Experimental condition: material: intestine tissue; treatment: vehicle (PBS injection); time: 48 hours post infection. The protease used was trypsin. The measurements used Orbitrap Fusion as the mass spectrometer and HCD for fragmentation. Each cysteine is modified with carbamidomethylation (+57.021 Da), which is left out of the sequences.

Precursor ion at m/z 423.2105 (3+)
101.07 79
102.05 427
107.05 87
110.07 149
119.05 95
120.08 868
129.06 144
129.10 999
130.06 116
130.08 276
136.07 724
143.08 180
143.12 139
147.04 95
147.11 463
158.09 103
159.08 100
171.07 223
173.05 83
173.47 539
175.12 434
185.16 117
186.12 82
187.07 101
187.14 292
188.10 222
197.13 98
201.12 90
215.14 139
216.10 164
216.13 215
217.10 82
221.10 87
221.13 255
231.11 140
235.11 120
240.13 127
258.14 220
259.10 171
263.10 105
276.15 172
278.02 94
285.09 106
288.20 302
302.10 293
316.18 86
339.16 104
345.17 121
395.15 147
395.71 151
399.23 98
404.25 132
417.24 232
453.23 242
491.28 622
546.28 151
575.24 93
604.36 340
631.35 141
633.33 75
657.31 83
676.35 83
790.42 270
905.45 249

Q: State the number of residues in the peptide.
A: Length: 11 residues.

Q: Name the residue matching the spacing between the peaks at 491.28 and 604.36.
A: The residue mass of leucine or isoleucine (L/I) is 113.08, which matches the gap of 113.08.

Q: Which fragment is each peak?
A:
102.05 → E immonium
120.08 → F immonium
129.10 → y1-18
130.08 → y1-17
147.11 → y1
188.10 → a2
216.10 → b2
258.14 → y2-18
276.15 → y2
302.10 → internal-DGE
345.17 → internal-SKE
395.71 → y7^2
404.25 → y3
453.23 → y8^2
491.28 → y4
604.36 → y5
790.42 → y7
905.45 → y8

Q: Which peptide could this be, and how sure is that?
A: NTFDGEISKEK (near certain, 99%)

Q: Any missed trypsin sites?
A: 1; cleavage was missed after K9.

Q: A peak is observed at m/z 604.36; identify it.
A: Ion y5 is the peak at m/z 604.36: the last 5 residues (ISKEK), charge 1+.

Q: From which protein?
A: protein disulfide-isomerase (H4Q32_012008, A0ABQ8MKT8), residues 166 to 176.

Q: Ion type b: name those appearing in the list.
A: b2.